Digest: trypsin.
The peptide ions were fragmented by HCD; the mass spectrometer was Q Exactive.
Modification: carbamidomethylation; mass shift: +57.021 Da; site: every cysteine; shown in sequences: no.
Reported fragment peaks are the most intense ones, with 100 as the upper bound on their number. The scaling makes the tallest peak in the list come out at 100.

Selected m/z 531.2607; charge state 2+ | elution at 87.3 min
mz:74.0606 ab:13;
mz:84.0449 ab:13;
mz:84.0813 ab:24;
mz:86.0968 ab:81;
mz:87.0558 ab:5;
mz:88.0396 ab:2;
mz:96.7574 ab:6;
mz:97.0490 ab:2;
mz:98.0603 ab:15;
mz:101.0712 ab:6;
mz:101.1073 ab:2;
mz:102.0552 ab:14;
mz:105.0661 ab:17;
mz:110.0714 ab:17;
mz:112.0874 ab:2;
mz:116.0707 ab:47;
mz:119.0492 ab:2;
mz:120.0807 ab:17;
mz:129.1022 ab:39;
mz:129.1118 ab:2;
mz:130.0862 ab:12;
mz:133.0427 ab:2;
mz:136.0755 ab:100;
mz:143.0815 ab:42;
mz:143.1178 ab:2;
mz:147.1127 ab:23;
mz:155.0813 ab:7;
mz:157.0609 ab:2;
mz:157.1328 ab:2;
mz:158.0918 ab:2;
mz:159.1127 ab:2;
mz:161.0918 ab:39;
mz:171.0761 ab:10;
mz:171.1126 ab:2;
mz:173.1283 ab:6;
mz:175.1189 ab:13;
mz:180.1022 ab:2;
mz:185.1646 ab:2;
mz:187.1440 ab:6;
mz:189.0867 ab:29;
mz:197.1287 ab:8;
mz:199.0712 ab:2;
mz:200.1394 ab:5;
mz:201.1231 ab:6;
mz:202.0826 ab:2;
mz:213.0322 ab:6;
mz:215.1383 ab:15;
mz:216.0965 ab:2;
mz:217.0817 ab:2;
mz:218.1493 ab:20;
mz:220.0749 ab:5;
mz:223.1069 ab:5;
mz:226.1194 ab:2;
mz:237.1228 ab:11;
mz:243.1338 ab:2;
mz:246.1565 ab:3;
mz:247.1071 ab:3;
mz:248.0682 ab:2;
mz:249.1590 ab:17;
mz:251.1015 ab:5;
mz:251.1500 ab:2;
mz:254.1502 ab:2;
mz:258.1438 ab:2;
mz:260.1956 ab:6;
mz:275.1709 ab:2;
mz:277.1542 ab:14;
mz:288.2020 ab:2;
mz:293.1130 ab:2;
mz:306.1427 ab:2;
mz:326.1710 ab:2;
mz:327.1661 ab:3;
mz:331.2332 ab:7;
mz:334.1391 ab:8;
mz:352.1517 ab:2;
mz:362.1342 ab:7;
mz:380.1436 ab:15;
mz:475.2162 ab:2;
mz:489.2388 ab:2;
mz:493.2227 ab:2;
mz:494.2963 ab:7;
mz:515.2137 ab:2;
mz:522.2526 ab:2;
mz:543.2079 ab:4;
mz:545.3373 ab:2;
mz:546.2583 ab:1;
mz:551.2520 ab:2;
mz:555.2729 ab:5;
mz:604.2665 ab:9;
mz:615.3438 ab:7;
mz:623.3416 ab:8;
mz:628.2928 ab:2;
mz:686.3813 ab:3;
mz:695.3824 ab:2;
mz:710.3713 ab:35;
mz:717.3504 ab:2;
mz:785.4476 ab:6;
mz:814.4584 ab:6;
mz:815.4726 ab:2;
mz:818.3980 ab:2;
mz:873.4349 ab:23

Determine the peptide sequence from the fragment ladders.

The precursor ion (m/z 531.2607, charge 2+) has a neutral mass of 1060.507 Da.

Series: y; read from: C-terminus; start: water plus a proton (19.018):
y1 147.1127: +128.0949 = K
y2 218.1493: +71.0366 = A
y3 331.2332: +113.0839 = L/I
y4 494.2963: +163.0631 = Y
y5 623.3416: +129.0453 = E
y6 710.3713: +87.0297 = S
y7 873.4349: +163.0636 = Y
Going from the last y ion to the whole peptide (MH+): 188.08 = a gap that could be G + M, or S + T

b ladder, starting at 1.007 for a proton, read from the N-terminus:
b2 189.0867: +188.0794 = a gap that could be G + M, or S + T
b3 352.1517: +163.0650 = Y

Together the steps give {188.0794}YSEYLAK, with each open stretch written as its mass. I and L are not distinguished.

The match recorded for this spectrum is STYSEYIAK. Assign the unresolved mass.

188.0794: ST, 188.080 by calculation
The whole peptide comes to 1060.508 Da, against 1060.507 measured.

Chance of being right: 99%
Fragment ions:
m/z 136.08: immonium Y
m/z 86.10: immonium L/I
m/z 161.09: a2
m/z 129.10: y1-H2O
m/z 710.37: y6
m/z 189.09: b2
m/z 84.08: immonium K-NH3
m/z 873.43: y7
m/z 147.11: y1
m/z 218.15: y2
m/z 249.16: internal YI-CO
m/z 380.14: internal YSE
m/z 277.15: internal YI
m/z 102.06: immonium E
m/z 74.06: immonium T
m/z 84.04: immonium E-H2O
m/z 130.09: y1-NH3
m/z 171.08: b2-H2O
m/z 334.14: b3-H2O
m/z 623.34: y5
m/z 331.23: y3
m/z 494.30: y4
m/z 362.13: internal YSE-H2O
m/z 201.12: y2-NH3
m/z 223.11: internal YS-CO
m/z 200.14: y2-H2O
m/z 251.10: internal YS
m/z 543.21: internal YSEY
m/z 217.08: internal SE
m/z 293.11: internal EY
m/z 522.25: p-H2O 2+
m/z 199.07: internal SE-H2O
m/z 101.11: immonium K
m/z 352.15: b3